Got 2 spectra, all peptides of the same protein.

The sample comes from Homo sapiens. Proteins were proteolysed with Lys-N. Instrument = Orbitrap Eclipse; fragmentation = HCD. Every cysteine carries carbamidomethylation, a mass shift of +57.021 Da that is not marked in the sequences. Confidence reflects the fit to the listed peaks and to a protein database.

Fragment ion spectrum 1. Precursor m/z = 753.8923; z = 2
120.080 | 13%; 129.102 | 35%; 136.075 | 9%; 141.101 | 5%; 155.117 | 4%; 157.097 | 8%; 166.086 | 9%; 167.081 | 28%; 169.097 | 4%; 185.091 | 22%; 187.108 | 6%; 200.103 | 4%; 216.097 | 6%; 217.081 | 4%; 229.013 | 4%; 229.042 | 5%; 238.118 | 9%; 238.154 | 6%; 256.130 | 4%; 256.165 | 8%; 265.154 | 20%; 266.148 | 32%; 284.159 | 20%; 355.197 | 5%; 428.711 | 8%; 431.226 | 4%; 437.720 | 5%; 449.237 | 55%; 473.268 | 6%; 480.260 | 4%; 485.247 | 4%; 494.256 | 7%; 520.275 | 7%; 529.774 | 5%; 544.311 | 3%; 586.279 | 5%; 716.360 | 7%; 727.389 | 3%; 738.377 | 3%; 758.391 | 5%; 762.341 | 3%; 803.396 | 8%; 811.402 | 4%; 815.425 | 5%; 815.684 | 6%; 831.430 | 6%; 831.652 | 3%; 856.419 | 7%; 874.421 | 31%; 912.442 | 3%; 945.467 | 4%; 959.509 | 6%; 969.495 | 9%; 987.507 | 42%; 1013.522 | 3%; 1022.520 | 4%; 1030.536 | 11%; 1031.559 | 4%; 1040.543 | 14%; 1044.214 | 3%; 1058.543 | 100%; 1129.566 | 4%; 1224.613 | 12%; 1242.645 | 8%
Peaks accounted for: 166.086 -> y1; 265.154 -> y2; 449.237 -> y4; 520.275 -> y5; 473.268 -> b5; 716.360 -> b8; 803.396 -> b9; 874.421 -> b10; 437.720 -> b10++; 987.507 -> b11; 494.256 -> b11++; 1058.543 -> b12; 529.774 -> b12++; 431.226 -> y4-H2O; 856.419 -> b10-H2O; 428.711 -> b10-H2O++; 969.495 -> b11-H2O; 485.247 -> b11-H2O++; 1040.543 -> b12-H2O; 1224.613 -> b14-H2O; 959.509 -> a11; 141.101 -> int. AP-CO; 157.097 -> int. PS-CO; 167.081 -> int. PS-H2O; 169.097 -> int. AP; 185.091 -> int. PS; 187.108 -> int. SV; 200.103 -> int. AAG; 217.081 -> int. ES; 238.118 -> int. APS-H2O; 256.130 -> int. APS; 256.165 -> int. ALA; 266.148 -> int. PSV-H2O; 284.159 -> int. PSV; 355.197 -> int. APSV; 120.080 -> immonium F
Best hit: KTTAAGGESALAPSVF - 0.99

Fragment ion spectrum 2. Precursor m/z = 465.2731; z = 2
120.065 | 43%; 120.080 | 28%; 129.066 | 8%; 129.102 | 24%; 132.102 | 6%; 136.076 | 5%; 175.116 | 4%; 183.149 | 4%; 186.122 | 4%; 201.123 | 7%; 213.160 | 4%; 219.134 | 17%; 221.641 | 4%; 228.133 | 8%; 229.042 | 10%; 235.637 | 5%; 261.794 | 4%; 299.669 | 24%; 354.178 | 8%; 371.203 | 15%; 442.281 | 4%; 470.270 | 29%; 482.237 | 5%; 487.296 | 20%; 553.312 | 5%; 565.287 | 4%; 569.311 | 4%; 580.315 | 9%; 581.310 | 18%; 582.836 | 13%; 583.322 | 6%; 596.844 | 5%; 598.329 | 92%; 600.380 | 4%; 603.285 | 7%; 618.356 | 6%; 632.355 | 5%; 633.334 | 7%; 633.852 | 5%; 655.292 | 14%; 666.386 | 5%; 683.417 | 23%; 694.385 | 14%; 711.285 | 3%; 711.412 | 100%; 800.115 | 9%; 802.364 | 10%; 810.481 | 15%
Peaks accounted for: 120.065 -> y1; 219.134 -> y2; 186.122 -> b2; 371.203 -> b4; 470.270 -> b5; 235.637 -> b5++; 598.329 -> b6; 299.669 -> b6++; 711.412 -> b7; 810.481 -> b8; 201.123 -> y2-H2O; 354.178 -> b4-NH3; 580.315 -> b6-H2O; 694.385 -> b7-NH3; 683.417 -> a7; 213.160 -> int. IV; 228.133 -> int. QV
Best hit: KGGQVQIVT - 0.99

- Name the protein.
  Microtubule-associated protein 2 (MAP2, P11137).